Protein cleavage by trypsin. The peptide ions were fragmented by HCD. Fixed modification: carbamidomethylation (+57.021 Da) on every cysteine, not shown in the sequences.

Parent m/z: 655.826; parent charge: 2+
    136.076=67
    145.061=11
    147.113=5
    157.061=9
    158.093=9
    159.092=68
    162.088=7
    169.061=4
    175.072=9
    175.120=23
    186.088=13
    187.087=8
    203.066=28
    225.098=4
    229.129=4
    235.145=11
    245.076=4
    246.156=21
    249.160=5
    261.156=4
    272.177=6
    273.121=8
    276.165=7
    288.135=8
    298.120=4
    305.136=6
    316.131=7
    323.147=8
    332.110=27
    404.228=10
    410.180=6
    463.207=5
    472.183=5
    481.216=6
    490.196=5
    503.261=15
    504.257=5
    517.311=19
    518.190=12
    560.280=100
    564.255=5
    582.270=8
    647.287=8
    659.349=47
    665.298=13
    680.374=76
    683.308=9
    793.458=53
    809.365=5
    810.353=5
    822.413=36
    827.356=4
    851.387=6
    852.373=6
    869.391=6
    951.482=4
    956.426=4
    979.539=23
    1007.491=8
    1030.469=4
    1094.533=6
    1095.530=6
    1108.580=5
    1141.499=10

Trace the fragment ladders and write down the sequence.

The precursor m/z of 655.826 at charge 2+ translates to a neutral mass of 1309.637 Da.

The y ions, taken from the C-terminus, build up from water plus a proton (19.018):
y1 175.120: +156.102 = R
y2 276.165: +101.045 = T
y3 404.228: +128.063 = Q
y4 517.311: +113.083 = L/I
y5 680.374: +163.063 = Y
y6 793.458: +113.084 = L/I
y7 979.539: +186.081 = W
y8 1108.580: +129.041 = E
Last y -> MH+ (whole peptide): 202.06 = maybe A + M, or D + S; order not shown

Stepping through the b ions from the N-terminus, beginning from a proton (1.007):
b2 203.066: +202.059 = maybe A + M, or D + S; order not shown
b3 332.110: +129.044 = E
b4 518.190: +186.080 = W

These singly charged ions give only part of the sequence: {202.059}EWLYLQTR. Any L could be I.

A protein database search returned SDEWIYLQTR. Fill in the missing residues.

- SD: calculated 202.059, observed 202.059
Total: 1309.630 Da calculated, 1309.637 Da from the precursor.

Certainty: 0.99
Explained peaks: 136.076 immonium Y, 158.093 y1-17, 159.092 immonium W, 175.072 a2, 175.120 y1, 203.066 b2, 245.076 internal DE, 276.165 y2, 288.135 internal EW-28, 298.120 internal EW-18, 316.131 internal EW, 332.110 b3, 404.228 y3, 490.196 a4, 517.311 y4, 518.190 b4, 680.374 y5, 793.458 y6, 979.539 y7, 1108.580 y8
Looks chimeric with: NAHSATTWSGQYVGGAEAR [z=3] - 186.088 b2, 246.156 y2, 323.147 b3, 410.180 b4, 481.216 b5, 503.261 y5, 560.280 y6, 659.349 y7, 683.308 b7, 822.413 y8, 869.391 b8, 956.426 b9, 1007.491 y10, 1094.533 y11, 1141.499 b11